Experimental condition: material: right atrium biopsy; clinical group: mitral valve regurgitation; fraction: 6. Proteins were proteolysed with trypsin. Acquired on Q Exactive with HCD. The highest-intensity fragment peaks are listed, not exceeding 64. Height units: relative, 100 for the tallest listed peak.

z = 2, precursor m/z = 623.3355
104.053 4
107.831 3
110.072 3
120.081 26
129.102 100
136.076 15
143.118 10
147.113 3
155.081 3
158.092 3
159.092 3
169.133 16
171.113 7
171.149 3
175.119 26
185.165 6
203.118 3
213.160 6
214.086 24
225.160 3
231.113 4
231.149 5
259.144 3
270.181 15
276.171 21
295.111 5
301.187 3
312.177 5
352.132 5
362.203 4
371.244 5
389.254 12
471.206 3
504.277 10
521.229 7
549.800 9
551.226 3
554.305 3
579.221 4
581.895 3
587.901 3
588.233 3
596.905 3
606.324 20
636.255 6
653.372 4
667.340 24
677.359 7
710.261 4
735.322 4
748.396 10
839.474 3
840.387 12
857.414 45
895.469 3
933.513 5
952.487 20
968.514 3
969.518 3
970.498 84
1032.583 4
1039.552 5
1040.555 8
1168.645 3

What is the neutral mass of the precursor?
With 1.00728 as the proton mass, (m/z − 1.00728) × 2 = 1244.656 Da.

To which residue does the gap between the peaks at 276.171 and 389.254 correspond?
The residue matching the gap of 113.083 is leucine or isoleucine (L/I), residue mass 113.084.

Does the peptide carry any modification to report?
Yes. Mods: oxidation to kynurenine on W4.

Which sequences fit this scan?
FKLW[+3.9949]YTLDR, probability 90%

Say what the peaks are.
970.498 [y7], 857.414 [y6], 175.119 [y1], 120.081 [immonium F], 667.340 [y5], 276.171 [b2], 952.487 [y7-H2O], 136.076 [immonium Y], 840.387 [y6-NH3], 389.254 [b3], 504.277 [y4], 549.800 [y8(2+)], 371.244 [b3-H2O], 259.144 [b2-NH3], 159.092 [immonium W], 158.092 [y1-NH3]

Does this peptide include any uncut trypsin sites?
1: after K2.

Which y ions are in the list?
y1, y4, y5, y6, y7 and y8.

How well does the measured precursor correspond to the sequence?
m/z calculated: 623.3350. Resulting error: +0.9 ppm.

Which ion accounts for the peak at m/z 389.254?
The signal at m/z 389.254 corresponds to b3, namely the first 3 residues (FKL), charge 1+.